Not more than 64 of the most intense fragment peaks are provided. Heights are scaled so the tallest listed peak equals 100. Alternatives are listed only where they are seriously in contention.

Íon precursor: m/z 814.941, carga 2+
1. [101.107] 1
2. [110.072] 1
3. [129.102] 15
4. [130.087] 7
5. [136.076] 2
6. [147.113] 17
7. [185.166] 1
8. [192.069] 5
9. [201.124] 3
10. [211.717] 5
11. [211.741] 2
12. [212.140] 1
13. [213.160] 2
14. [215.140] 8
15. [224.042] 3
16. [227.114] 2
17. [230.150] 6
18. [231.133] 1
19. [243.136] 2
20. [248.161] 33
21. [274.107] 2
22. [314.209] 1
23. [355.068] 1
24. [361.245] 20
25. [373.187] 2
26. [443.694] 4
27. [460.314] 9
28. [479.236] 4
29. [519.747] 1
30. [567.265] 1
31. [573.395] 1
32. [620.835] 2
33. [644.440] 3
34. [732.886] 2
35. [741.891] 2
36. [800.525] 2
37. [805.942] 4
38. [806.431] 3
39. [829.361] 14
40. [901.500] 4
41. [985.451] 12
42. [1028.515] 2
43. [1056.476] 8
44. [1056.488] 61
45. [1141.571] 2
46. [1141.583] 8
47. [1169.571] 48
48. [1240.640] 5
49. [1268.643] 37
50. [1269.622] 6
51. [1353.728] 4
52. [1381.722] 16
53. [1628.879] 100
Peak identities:
- y1, 147.113
- y2, 248.161
- y3, 361.245
- y4, 460.314
- y5, 573.395
- y6, 644.440
- y8, 800.525
- b3, 373.187
- b5, 567.265
- b7, 829.361
- b8++, 443.694
- b9, 985.451
- b10, 1056.488
- b11, 1169.571
- b12, 1268.643
- b13, 1381.722
- b14++, 741.891
- y1-H2O, 129.102
- y1-NH3, 130.087
- y2-H2O, 230.150
- y2-NH3, 231.133
- b2-NH3, 227.114
- b10-H2O++, 519.747
- b14-H2O++, 732.886
- a11, 1141.583
- a12, 1240.640
- a13, 1353.728
- p-H2O++, 805.942
- p-NH3++, 806.431
- p, 1628.879
- internal IV-CO, 185.166
- internal IV, 213.160
- internal LT, 215.140
- internal VLT, 314.209
- immonium K, 101.107
- immonium H, 110.072
Proposed sequence: SREGHFDGVAIVLTK
Match confidence: confident, 99%
Modifications: none | Chemical formula: C72H117N21O22 | Matched intensity: 90% | Cleavages seen: 10 of 14 | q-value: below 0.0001 | From protein: Pantothenate synthetase (panC, P52998)

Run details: organism=Bacillus subtilis subsp. subtilis str. 168. Recorded for this sample: strain: 168. Peptides were generated by digestion with trypsin. Instrument: Q Exactive.